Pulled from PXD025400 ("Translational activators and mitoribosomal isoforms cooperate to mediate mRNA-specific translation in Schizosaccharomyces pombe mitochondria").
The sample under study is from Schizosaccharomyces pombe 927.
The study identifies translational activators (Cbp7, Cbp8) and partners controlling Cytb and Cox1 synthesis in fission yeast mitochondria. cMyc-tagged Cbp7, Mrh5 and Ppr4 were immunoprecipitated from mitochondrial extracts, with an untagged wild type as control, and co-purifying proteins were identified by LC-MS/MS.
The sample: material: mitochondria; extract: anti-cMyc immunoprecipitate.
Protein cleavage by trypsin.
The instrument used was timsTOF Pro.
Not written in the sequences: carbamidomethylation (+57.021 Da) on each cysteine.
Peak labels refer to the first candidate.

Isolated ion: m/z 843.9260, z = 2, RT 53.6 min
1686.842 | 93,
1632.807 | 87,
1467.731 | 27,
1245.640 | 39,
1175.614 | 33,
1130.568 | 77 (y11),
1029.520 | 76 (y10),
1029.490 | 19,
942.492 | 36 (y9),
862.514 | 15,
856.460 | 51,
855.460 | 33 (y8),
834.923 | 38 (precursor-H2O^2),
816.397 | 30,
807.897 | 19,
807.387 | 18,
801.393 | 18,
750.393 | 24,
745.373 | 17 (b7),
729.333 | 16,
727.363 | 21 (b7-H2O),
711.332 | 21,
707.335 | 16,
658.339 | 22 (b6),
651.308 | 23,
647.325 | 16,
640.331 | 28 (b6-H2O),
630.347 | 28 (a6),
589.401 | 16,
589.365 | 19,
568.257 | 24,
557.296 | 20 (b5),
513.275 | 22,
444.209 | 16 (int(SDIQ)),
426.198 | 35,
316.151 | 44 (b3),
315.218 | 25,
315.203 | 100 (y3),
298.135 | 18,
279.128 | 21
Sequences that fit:
1. LSDIQTSSPSQDIPAK (highly likely, 90%)
Formula: C71H119N19O28
Precursor mass error: -5.8 ppm
Matched intensity: 43%
Bonds covered: 6 of 15
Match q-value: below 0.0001
Protein's organism: Schizosaccharomyces pombe